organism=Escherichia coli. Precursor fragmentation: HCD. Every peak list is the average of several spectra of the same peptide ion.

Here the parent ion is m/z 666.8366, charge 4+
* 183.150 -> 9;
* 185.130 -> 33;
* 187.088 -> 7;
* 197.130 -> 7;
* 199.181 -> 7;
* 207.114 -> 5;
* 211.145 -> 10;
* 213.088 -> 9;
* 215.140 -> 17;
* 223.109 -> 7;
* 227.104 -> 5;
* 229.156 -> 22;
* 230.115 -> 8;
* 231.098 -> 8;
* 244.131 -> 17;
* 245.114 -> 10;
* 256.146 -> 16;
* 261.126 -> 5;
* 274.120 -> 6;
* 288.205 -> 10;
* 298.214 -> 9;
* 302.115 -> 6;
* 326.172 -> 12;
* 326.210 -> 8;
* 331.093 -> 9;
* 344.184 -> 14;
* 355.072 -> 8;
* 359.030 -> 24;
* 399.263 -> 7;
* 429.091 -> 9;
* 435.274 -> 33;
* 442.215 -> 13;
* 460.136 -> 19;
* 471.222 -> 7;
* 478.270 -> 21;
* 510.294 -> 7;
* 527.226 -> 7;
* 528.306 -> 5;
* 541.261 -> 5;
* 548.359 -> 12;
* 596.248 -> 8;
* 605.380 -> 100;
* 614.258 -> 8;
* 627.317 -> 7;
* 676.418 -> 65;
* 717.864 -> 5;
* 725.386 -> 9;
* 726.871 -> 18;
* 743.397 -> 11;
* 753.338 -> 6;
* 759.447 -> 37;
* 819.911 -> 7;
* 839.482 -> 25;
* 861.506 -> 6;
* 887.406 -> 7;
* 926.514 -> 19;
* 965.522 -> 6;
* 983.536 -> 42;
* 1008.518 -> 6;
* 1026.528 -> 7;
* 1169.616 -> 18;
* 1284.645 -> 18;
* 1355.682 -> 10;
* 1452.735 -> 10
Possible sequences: {"ALLTESQPWWPADWGSYAGLFIR": 0.99}
Molecular formula: C128H178N30O33
Bond coverage: 18 of 22
Organism: Escherichia coli
Residues the ladder does not order: A1-L2, S6-Q7, P8-W9, I22-R23
Identified fragments:
b2: 185.130
internal-LT-18: 197.130
internal-TE-18: 213.088
internal-LT: 215.140
internal-TE: 231.098
internal-DW-28: 274.120
y2: 288.205
b3: 298.214
internal-DW: 302.115
internal-LTE-18: 326.172
internal-LTE: 344.184
b4: 399.263
y3: 435.274
b5-18: 510.294
internal-PADWG: 527.226
b5: 528.306
internal-WWPA: 541.261
y4: 548.359
y5: 605.380
internal-PADWGS: 614.258
y6: 676.418
y13-18^2+: 717.864
b7-18: 725.386
y13^2+: 726.871
b7: 743.397
internal-PWWPAD: 753.338
y14^2+: 819.911
y7: 839.482
y8: 926.514
y9-18: 965.522
y9: 983.536
b9-18: 1008.518
b9: 1026.528
y10: 1169.616
y11: 1284.645
y12: 1355.682
y13: 1452.735